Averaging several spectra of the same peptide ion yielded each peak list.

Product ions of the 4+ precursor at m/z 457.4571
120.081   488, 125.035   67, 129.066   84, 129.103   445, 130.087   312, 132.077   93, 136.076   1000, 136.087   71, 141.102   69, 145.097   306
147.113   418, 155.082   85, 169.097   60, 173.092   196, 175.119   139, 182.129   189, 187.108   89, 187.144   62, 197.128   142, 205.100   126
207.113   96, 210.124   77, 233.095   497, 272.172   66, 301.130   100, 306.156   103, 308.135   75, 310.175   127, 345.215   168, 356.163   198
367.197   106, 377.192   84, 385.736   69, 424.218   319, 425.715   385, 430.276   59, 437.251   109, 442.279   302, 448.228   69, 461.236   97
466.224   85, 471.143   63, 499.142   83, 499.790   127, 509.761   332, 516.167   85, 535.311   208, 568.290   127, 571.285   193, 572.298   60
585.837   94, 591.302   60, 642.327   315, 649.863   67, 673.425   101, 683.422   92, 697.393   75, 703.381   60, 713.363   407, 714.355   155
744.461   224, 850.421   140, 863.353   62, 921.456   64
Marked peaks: 120.081 is immonium F | 129.103 is y1-H2O | 130.087 is y1-NH3 | 136.076 is immonium Y | 141.102 is internal PA-CO | 147.113 is y1 | 169.097 is internal PA | 205.100 is internal FG | 301.130 is internal YH | 306.156 is internal PAH | 310.175 is y2 | 367.197 is y3 | 377.192 is internal PAHA | 424.218 is y4 | 425.715 is y8 2+ | 448.228 is internal PAHAA | 461.236 is y9 2+ | 509.761 is y10 2+ | 571.285 is y5 | 572.298 is y5 M+1 | 591.302 is y11 2+ | 642.327 is y6 | 713.363 is y7 | 714.355 is y7 M+1 | 850.421 is y8 | 921.456 is y9
Putative peptide: NC(cam)YHAYPAHAAFGGYK
Match confidence: 99%
Other possibilities: -
PTMs: carbamidomethylation on C2; Monoisotopic mass: 1825.7995 Da; Matched intensity: 56%; Backbone bonds with an ion: 11 of 15; Organism: Escherichia coli

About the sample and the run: Source species: Escherichia coli. Fragmentation used: HCD.